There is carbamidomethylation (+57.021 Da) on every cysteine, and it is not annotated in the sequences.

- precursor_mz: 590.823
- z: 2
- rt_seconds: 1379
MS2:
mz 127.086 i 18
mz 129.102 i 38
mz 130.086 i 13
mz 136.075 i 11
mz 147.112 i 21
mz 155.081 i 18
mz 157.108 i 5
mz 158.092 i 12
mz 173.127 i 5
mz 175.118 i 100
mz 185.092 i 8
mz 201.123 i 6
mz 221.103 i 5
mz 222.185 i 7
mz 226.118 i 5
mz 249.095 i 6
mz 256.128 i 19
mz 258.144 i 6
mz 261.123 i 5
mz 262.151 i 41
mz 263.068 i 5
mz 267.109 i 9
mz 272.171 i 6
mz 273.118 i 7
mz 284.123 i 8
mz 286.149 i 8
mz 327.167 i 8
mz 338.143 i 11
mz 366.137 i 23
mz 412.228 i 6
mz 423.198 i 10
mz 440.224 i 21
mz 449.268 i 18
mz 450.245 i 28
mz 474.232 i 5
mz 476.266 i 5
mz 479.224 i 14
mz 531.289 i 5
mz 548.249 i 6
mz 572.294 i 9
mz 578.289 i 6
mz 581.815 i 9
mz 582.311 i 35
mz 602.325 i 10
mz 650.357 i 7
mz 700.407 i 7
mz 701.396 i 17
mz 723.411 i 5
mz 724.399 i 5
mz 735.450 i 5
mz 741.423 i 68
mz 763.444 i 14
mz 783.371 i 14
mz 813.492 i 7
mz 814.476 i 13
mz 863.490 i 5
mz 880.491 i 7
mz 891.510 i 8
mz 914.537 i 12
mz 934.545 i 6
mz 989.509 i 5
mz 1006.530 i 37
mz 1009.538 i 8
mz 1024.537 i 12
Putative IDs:
  GPERPLLQDR - 99%
Elemental formula: C50H85N17O16
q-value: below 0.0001
Protein match: Probable helicase senataxin (Setx, A2AKX3)
Position in protein: 2496-2505
Species: Mus musculus
Peak labels: a2 (127.09); b2 (155.08); y1-H2O (157.11); y1-NH3 (158.09); y1 (175.12); a3 (256.13); y2-NH3 (273.12); b3 (284.12); int ER (286.15); a4 (412.23); b4-NH3 (423.20); b4 (440.22); y7^2 (449.27); y4 (531.29); precursor-H2O^2 (581.82); precursor-NH3^2 (582.31); b6 (650.36); y6-H2O (723.41); y6-NH3 (724.40); a7 (735.45); y6 (741.42); b7 (763.44); y7-NH3 (880.49); b8 (891.51); b9-NH3 (989.51); b9 (1006.53); y8-NH3 (1009.54)

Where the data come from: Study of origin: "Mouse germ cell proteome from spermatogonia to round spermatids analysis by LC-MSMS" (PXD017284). The sample was taken from Mus musculus. The proteins underwent trypsin digestion. Acquisition details: instrument Q Exactive HF, fragmentation HCD.